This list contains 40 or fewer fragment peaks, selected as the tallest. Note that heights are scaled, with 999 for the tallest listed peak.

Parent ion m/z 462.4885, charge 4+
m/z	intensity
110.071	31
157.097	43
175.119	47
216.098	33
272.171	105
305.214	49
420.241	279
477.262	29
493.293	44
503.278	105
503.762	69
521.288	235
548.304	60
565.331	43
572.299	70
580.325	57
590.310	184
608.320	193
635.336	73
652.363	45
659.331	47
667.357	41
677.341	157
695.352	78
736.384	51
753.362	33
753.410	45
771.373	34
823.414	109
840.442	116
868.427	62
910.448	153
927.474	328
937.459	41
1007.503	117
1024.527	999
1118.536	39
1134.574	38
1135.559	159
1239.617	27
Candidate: [TMTpro]-DTSSQPSSTSHRPR (0.99)
Modifications: a TMTpro tag on the N-terminus
Molecular formula: C68[13C]7H124N24[15N]2O28
Error: -0.3 ppm
Intensity explained: 91%
Bonds covered: 12 of 13
Species: Mus musculus
Measured neutral mass: 1845.925 Da
Order taken from the database: H11-R12
Peak assignments: Imm-H at 110.071, y1 at 175.119, int(SQ) at 216.098, y2 at 272.171, cleaved tag at 305.214, b1 at 420.241, a2 at 493.293, b2-H2O at 503.278, y9-H2O^2 at 503.762, b2 at 521.288, y4-NH3 at 548.304, y4 at 565.331, a3 at 580.325, b3-H2O at 590.310, b3 at 608.320, y5-NH3 at 635.336, y5 at 652.363, a4 at 667.357, b4-H2O at 677.341, b4 at 695.352, y6-NH3 at 736.384, y6 at 753.410, b5 at 823.414, y7 at 840.442, y8-NH3 at 910.448, y8 at 927.474, b7 at 1007.503, y9 at 1024.527, y10-H2O at 1134.574, y10-NH3 at 1135.559, y11 at 1239.617

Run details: The biological material was derived from Mus musculus. Conditions of this sample: material: chondrocytes; extract: total protein (unenriched); fraction: 01. The peptides come from proteins digested with trypsin. Instrument of acquisition: Orbitrap Fusion Lumos.